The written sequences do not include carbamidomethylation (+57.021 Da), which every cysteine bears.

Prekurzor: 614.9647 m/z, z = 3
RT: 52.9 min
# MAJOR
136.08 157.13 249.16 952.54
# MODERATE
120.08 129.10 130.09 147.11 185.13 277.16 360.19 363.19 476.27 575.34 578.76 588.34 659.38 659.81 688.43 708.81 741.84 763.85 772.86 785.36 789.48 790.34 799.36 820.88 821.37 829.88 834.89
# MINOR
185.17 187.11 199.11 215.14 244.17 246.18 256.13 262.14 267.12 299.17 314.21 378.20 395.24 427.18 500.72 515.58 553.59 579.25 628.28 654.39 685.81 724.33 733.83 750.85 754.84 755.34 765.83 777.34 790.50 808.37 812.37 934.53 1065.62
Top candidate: AINPENGFFGVAPGTSVK plus a calcium ion in place of two protons (+37.947 Da), site not determined
Estimated probability: 0.40
Interpreted peaks:
imm. F 120.08
y1-H2O 129.10
y1-NH3 130.09
y1 147.11
a2 157.13
b2 185.13
y2 246.18
internal PGT 256.13
b3 299.17
y15 3+ 515.58
y16 3+ 553.59
y6 588.34
y7 659.38
y14 2+ 724.33
y15-H2O 2+ 763.85
y15 2+ 772.86
y16-H2O 2+ 820.88
y16-NH3 2+ 821.37
y16 2+ 829.88

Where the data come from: Taxonomy: Homo sapiens. Digestion enzyme: trypsin. The measurements used Q Exactive as the mass spectrometer and HCD for fragmentation.